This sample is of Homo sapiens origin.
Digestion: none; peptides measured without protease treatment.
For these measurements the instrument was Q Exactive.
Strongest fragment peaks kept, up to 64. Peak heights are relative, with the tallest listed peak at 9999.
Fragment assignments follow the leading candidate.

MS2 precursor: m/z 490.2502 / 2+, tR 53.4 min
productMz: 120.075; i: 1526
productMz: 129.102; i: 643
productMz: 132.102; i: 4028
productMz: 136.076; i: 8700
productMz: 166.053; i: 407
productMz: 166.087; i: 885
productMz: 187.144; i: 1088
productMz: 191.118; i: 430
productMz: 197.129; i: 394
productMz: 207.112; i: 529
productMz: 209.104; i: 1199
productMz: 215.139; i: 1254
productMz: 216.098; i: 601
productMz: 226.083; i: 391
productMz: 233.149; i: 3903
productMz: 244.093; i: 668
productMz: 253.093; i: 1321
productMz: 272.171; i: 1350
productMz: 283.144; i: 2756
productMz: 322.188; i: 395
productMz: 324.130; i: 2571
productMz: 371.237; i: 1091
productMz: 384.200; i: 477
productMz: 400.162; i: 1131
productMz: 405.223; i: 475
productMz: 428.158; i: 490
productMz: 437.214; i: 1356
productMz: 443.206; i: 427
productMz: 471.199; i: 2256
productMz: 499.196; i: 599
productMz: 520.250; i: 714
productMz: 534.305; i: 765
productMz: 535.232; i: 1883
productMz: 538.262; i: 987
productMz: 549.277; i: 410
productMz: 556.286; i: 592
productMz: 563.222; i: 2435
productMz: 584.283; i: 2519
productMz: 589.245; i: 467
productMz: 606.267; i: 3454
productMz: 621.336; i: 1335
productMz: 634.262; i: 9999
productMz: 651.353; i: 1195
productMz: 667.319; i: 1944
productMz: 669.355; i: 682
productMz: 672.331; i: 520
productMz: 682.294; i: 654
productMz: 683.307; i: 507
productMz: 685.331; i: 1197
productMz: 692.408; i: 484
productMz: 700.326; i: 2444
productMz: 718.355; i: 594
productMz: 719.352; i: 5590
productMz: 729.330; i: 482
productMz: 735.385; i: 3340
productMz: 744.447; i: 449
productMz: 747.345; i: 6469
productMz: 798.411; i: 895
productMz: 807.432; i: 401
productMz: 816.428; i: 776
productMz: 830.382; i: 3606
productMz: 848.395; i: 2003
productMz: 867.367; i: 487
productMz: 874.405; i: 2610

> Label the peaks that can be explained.
132.10 [y1], 233.15 [y2], 669.36 [y6], 816.43 [y7], 563.22 [b4], 634.26 [b5], 747.35 [b6], 848.40 [b7], 215.14 [y2-18], 798.41 [y7-18], 729.33 [b6-18], 830.38 [b7-18], 283.14 [a2], 535.23 [a4], 606.27 [a5], 719.35 [a6], 209.10 [int(HA)], 253.09 [int(DH)], 322.19 [int(HAL)], 324.13 [int(DHA)], 400.16 [int(FDH)], 437.21 [int(DHAL)], 471.20 [int(FDHA)], 136.08 [immonium Y]

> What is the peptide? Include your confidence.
{"YFDHALTL": "99%"}

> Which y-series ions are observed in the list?
y1, y2, y6 and y7.